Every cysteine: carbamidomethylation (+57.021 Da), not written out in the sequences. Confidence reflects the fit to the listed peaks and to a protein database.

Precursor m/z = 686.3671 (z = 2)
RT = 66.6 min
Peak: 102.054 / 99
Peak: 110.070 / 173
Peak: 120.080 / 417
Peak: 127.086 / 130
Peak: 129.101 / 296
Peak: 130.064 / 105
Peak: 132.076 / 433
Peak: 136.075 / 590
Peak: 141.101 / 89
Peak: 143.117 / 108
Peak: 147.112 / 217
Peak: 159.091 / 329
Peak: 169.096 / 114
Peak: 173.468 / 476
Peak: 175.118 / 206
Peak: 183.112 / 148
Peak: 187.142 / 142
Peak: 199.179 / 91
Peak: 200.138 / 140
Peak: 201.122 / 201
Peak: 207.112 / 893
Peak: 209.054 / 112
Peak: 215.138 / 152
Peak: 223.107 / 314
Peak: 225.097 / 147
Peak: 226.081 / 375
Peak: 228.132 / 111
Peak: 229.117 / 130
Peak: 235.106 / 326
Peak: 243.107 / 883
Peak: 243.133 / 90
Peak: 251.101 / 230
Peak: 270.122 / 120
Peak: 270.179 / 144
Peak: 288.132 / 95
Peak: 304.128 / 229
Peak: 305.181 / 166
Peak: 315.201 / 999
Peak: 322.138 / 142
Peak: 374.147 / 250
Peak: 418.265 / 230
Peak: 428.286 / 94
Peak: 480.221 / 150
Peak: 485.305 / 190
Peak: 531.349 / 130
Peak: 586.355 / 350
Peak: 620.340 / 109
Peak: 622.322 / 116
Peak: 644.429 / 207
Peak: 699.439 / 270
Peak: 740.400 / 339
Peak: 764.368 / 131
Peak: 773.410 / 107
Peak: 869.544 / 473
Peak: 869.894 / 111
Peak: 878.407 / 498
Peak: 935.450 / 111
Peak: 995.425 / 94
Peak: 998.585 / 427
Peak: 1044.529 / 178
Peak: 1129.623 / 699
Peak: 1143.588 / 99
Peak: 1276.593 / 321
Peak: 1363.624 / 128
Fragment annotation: 147.112 y1; 315.201 y3; 428.286 y4; 485.305 y5; 586.355 y6; 699.439 y7; 869.544 y9; 998.585 y10; 1129.623 y11; 243.107 b2; 374.147 b3; 129.101 y1-18; 200.138 y2-18; 201.122 y2-17; 620.340 y12-18^2; 225.097 b2-18; 226.081 b2-17; 102.054 imm E
Candidates:
* NQMEGLITGLPAK	almost certain
PTMs: none
Chemical formula: C59H102N16O19S
Theoretical neutral mass: 1370.7228 Da
Share of listed intensity explained: 39%
Bonds covered: 9 of 12
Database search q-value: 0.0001
Protein: Nucleolar protein 58 (H4Q32_011804, A0ABQ8MKC3)
Order taken from the database: N1-Q2, G5-L6, P11-A12
Further peaks fit a co-eluting peptide: SFSYVWTLPASHSPGKDDTNCLTR [z=4] - 175.118 y1; 235.106 b2; 322.138 b3; 764.368 y6; 1276.593 y11; 1363.624 y12

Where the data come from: Sample organism: Labeo rohita. Experimental condition: material: intestine tissue; treatment: vehicle (PBS injection); time: 48 hours post infection. Digestion: trypsin. Instrument: Orbitrap Fusion (fragmentation by HCD).